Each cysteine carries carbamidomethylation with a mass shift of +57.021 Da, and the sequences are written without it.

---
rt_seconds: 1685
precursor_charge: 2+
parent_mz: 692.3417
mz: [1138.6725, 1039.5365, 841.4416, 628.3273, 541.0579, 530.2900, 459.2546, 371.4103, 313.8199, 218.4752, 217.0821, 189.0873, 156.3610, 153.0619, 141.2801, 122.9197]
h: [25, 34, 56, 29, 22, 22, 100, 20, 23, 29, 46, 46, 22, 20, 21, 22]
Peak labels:
189.0873,a2
217.0821,b2
459.2546,y4
530.2900,y5
841.4416,y8
1039.5365,y10
Shortlist:
1. SEQPTPDVAPQSK [fairly confident]
Mods: none | Chemical formula: C58H94N16O23 | Calculated mass: 1382.6678 Da | Protein: RSC complex subunit (Sth1) (KXV57_003606, A0A9P8SVH4) | Protein's organism: Aspergillus fumigatus

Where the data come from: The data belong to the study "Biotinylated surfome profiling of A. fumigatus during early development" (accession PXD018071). Source species: Aspergillus fumigatus CEA10. Experimental condition: strain: CEA10; extract: SDS buffer extract. For digestion, trypsin was used. Data acquired on Q Exactive HF.